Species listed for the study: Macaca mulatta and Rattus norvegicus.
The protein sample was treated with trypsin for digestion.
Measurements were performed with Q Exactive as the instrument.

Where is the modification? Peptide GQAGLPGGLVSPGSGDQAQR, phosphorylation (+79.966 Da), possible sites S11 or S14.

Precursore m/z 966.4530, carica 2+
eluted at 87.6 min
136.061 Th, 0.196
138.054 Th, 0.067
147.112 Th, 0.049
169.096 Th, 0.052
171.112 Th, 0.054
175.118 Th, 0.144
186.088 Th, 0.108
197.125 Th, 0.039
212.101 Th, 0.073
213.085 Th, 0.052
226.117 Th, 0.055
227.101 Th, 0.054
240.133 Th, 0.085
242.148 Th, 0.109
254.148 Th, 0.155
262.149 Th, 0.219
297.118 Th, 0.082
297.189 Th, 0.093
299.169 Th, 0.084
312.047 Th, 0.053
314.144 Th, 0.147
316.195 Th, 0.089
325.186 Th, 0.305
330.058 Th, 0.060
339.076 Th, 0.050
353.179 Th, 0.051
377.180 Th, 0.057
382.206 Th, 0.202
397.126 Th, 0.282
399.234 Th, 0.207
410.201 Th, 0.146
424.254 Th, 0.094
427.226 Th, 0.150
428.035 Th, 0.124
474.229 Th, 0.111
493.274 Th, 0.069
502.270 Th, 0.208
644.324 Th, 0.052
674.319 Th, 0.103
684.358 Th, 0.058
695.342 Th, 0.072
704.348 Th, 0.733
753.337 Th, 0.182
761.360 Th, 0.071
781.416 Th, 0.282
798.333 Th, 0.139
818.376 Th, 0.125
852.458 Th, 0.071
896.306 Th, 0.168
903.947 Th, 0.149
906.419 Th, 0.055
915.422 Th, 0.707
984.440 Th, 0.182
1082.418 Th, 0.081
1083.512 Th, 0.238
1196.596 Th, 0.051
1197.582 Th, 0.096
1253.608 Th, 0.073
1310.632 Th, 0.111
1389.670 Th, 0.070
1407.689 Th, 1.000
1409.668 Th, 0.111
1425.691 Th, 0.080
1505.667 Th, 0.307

S11 accounts for y7 at 761.360, y8 at 818.376 and y9 at 915.422, which S14 cannot do. The modification is placed on S11, which gives GQAGLPGGLVS(ph)PGSGDQAQR.

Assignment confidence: almost certain
Identified fragments: 175.118 (y1), 502.270 (y4), 674.319 (y6), 761.360 (y7), 818.376 (y8), 915.422 (y9), 1082.418 (y10), 1505.667 (y15), 753.337 (y15++), 186.088 (b2), 314.144 (b4), 427.226 (b5), 984.440 (y10-H3PO4), 1083.512 (y11-H3PO4), 1196.596 (y12-H3PO4), 1253.608 (y13-H3PO4), 1310.632 (y14-H3PO4), 1407.689 (y15-H3PO4), 704.348 (y15-H3PO4++), 297.118 (b4-NH3), 410.201 (b5-NH3), 399.234 (a5), 171.112 (internal GL), 212.101 (internal PGG), 242.148 (internal AGL), 325.186 (internal GLPG), 424.254 (internal PGGLV)